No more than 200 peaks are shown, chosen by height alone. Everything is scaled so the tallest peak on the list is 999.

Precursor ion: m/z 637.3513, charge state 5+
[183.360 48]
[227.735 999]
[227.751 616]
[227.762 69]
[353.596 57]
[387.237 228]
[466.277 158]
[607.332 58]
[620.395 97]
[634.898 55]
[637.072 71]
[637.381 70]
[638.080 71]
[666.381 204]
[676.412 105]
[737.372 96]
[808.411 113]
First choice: LQDPLVPIAAPMPPSIPQSNLETPPLPPPR (prob. 60%)
Assigned peaks:
* 387.237 = y7(2+)
* 466.277 = y4
* 607.332 = y11-NH3(2+)
* 666.381 = b6
* 676.412 = y6

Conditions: Proteins were digested with trypsin. Ions fragmented via HCD.